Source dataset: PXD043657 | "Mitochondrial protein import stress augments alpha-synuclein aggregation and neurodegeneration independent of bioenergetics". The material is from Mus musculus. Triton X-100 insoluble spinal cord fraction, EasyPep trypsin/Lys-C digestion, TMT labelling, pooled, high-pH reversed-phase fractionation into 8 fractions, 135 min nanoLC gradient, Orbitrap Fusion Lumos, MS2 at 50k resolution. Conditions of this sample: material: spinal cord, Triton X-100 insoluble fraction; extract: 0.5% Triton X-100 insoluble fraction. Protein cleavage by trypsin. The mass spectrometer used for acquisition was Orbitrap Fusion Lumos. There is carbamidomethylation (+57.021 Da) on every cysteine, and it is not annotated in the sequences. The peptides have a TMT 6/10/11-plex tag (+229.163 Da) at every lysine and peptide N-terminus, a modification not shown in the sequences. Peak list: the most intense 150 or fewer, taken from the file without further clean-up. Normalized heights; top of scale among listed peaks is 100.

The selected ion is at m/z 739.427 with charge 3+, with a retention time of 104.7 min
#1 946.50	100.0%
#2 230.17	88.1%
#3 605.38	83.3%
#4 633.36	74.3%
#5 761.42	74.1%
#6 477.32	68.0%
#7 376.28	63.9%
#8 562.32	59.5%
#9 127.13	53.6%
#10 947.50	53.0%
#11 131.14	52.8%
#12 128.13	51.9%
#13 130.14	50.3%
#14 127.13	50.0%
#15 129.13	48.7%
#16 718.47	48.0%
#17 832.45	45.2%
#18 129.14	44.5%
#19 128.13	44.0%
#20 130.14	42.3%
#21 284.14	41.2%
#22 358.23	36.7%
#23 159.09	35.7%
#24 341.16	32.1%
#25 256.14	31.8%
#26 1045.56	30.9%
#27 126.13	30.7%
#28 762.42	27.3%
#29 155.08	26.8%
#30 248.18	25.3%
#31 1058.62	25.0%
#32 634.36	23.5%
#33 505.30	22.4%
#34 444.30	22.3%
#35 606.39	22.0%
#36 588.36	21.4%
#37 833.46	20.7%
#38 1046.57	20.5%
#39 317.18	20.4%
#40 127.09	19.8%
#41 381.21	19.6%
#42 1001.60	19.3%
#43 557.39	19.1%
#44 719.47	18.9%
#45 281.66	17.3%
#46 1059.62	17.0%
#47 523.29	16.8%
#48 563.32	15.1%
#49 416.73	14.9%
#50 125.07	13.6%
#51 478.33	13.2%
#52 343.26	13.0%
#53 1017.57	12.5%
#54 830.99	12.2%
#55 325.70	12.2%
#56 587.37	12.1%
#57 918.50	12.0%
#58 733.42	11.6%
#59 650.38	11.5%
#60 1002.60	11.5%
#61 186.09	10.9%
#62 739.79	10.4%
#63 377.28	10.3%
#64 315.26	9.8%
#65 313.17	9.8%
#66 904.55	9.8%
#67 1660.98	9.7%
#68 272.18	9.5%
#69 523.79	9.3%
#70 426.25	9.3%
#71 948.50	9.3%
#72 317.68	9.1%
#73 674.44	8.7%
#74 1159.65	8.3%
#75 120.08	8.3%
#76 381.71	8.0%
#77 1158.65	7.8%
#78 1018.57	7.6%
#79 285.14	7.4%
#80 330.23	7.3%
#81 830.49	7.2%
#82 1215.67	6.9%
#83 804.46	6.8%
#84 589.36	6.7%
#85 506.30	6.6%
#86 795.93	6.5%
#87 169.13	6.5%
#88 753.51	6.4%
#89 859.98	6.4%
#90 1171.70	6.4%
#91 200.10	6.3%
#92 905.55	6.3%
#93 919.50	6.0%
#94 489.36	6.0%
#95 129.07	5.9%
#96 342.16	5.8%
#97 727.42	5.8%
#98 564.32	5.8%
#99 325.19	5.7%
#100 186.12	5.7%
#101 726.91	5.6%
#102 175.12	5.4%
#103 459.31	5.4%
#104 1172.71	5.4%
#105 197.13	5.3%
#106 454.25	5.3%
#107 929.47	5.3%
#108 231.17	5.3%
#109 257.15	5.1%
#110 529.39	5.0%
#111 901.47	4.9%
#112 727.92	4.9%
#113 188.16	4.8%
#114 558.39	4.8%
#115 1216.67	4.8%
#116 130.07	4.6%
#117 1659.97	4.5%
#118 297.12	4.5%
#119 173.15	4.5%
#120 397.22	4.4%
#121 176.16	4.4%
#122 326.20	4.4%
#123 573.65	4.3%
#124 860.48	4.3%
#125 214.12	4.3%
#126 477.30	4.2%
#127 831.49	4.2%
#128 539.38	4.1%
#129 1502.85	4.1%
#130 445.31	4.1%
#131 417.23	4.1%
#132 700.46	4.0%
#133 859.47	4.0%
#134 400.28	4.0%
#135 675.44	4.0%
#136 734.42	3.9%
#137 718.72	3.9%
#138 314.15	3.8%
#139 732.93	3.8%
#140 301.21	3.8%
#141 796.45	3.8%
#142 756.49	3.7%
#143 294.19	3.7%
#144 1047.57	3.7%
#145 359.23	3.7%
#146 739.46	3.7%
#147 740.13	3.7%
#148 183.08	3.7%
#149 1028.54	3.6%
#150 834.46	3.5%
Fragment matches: y1 +K at 376.28, y2 +T at 477.32, y3 +Q at 605.38, y4 +I at 718.47, y5 +W at 904.55, y6 +P at 1001.60, y7 +G at 1058.62, y8 +I at 1171.70, b1 +Q at 358.23, b2 +F at 505.30, b3 +G at 562.32, b4 +A at 633.36, b5 +Q at 761.42, b6 +A at 832.45, b7 +N at 946.50, b8 +V at 1045.56, b9 +I at 1158.65, b10 +G at 1215.67, y2-H2O at 459.31, y3-H2O at 587.37, y3-NH3 at 588.36, y3-H2O++ at 294.19, y4-H2O at 700.46, b7-NH3 at 929.47, b8-NH3 at 1028.54, a1 at 330.23, a2 at 477.30, a6 at 804.46, a7 at 918.50, a8 at 1017.57, precursor-H2O+++ at 733.42, internal GP-CO at 127.09, internal GA at 129.07, internal GP at 155.08, internal AN at 186.09, internal NV-CO at 186.12, internal AQ at 200.10, internal NV at 214.12, internal PW-CO at 256.14, internal PW at 284.14, internal QAN at 314.15, internal GPW at 341.16, internal PWI at 397.22, internal IGPW at 454.25, imm F at 120.08, imm W at 159.09, cleaved tag at 230.17, tag reporter at 126.13, tag reporter at 127.13, tag reporter at 127.13, tag reporter at 128.13, tag reporter at 128.13, tag reporter at 129.13, tag reporter at 129.14, tag reporter at 130.14, tag reporter at 130.14, tag reporter at 131.14, cleaved tag iso1 at 231.17, internal PW-CO iso1 at 257.15, internal PW iso1 at 285.14, internal GPW iso1 at 342.16, b1 iso1 at 359.23, y1 iso1 at 377.28, y2 iso1 at 478.33, b2 iso1 at 506.30, b3 iso1 at 563.32, y3-NH3 iso1 at 589.36, y3 iso1 at 606.39, b4 iso1 at 634.36, y4 iso1 at 719.47, b5 iso1 at 762.42, b6 iso1 at 833.46, b6 iso2 at 834.46, y5 iso1 at 905.55, a7 iso1 at 919.50, b7 iso1 at 947.50, b7 iso2 at 948.50, y6 iso1 at 1002.60, a8 iso1 at 1018.57, b8 iso1 at 1046.57, b8 iso2 at 1047.57, y7 iso1 at 1059.62, b9 iso1 at 1159.65, y8 iso1 at 1172.71, b10 iso1 at 1216.67
Best match: QFGAQANVIGPWIQTK
Probability correct: 0.99
Mods: only the fixed ones | Formula: C97[13C]8H164N24[15N]2O26 | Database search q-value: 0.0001 | Species: Mus musculus | Measured neutral mass: 2215.259 Da | Order not fixed by the main ion series: none